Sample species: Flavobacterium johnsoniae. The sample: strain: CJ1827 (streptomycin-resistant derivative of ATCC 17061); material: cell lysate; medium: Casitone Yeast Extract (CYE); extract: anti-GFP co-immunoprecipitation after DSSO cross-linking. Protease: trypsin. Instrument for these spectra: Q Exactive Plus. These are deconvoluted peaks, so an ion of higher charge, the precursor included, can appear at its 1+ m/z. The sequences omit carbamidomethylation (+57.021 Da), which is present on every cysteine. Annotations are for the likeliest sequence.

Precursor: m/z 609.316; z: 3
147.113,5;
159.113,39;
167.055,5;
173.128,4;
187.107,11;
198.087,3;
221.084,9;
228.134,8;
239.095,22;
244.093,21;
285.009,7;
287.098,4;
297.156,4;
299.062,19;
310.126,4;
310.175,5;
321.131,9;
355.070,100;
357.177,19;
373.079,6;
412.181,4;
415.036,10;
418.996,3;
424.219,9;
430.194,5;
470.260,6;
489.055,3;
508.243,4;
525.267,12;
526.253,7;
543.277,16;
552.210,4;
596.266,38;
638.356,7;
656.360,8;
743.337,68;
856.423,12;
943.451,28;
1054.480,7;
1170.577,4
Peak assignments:
147.113	y1+
310.175	y2+
424.219	y3+
596.266	y5+
743.337	y6+
856.423	y7+
943.451	y8+
1170.577	y10+
187.107	b2+
430.194	b4+
543.277	b5+
656.360	b6+
1054.480	y9-NH3+
412.181	b4-H2O+
525.267	b5-H2O+
526.253	b5-NH3+
638.356	b6-H2O+
159.113	a2+
228.134	internal-VQ
244.093	internal-DQ
287.098	internal-GDN
357.177	internal-DQL
470.260	internal-DQLI
Suggested sequence: SVDQLIVQSLFGDNYK
P(correct): 99%
PTMs: none
Measured neutral mass: 1824.926 Da